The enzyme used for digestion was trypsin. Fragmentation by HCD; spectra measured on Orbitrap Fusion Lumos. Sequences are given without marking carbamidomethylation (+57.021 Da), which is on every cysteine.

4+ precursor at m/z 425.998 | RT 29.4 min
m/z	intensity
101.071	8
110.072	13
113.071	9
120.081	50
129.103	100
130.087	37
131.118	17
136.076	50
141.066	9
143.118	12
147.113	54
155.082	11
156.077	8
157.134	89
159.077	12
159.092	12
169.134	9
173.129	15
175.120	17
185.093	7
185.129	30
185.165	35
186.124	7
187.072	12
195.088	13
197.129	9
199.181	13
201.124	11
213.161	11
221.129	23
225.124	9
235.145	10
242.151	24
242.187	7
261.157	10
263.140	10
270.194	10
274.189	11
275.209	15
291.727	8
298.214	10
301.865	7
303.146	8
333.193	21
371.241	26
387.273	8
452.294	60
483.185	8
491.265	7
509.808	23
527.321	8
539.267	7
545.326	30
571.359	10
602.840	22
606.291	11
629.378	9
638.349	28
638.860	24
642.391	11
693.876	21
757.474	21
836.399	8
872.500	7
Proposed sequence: ALLQADADYRPVLKK (prob. 0.99)
Elemental formula: C77H129N21O22 | Theoretical neutral mass: 1699.9621 Da | Intensity explained: 46% | Order not fixed by the main ion series: A1-L2, Q4-A5, Y9-L13
Marked peaks: 101.071 Q immonium, 129.103 y1-H2O, 130.087 y1-NH3, 136.076 Y immonium, 147.113 y1, 157.134 a2, 185.129 b2, 275.209 y2, 298.214 b3, 301.865 y7+++, 452.294 y7++, 509.808 y8++, 545.326 y9++, 602.840 y10++, 693.876 y12-NH3++